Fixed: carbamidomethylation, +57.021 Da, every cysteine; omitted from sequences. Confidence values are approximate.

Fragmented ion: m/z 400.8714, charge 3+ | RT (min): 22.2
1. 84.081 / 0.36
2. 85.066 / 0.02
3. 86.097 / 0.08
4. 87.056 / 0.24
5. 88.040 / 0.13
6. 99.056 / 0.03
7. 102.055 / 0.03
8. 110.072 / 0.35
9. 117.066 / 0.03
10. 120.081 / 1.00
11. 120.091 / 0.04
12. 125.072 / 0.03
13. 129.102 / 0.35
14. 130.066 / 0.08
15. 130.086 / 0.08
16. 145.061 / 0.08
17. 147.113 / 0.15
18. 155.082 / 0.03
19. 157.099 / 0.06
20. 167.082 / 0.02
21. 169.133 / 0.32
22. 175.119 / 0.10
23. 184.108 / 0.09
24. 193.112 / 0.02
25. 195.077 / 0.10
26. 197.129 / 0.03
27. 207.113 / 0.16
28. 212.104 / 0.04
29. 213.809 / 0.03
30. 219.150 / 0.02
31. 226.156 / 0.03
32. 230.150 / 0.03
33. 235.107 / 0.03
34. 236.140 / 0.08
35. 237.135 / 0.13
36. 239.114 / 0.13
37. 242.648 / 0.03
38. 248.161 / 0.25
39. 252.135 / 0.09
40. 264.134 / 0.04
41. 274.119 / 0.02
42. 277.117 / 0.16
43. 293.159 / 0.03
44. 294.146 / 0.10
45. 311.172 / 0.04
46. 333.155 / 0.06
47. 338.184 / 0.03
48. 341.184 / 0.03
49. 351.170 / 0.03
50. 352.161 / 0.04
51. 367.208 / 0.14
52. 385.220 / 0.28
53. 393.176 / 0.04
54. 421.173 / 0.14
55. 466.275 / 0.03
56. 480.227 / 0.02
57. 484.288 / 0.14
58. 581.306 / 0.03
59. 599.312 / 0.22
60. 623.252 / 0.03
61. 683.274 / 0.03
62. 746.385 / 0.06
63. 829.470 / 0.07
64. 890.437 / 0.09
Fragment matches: 84.081 immonium K-NH3, 87.056 a1, 88.040 immonium D, 110.072 immonium H, 117.066 GS-CO internal, 120.081 immonium F, 129.102 y1-H2O, 130.086 y1-NH3, 145.061 GS internal, 147.113 y1, 157.099 VG internal, 169.133 PV-CO internal, 184.108 a2, 193.112 y3²⁺, 195.077 b2-NH3, 197.129 PV internal, 207.113 SF-CO internal, 212.104 b2, 230.150 y2-H2O, 235.107 SF internal, 237.135 VH internal, 239.114 HT internal, 242.648 y4²⁺, 248.161 y2, 293.159 b3-H2O, 294.146 b3-NH3, 311.172 b3, 338.184 VHT internal, 341.184 PVGS internal, 351.170 b4-NH3, 352.161 DVH internal, 367.208 y3-H2O, 385.220 y3, 466.275 y4-H2O, 484.288 y4, 581.306 y5-H2O, 599.312 y5, 746.385 y6, 890.437 y8
Assignment: NPVGSFDVHTK
Match confidence: 99%
Lower-ranked matches: none
PTMs: none | Matched intensity: 81% | Observed mass: 1199.592 Da

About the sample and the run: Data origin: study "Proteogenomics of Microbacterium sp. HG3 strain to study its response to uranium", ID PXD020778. The sample under study is from Microbacterium sp. Conditions of this sample: strain: HG3. Protein cleavage by trypsin. The instrument was Q Exactive HF.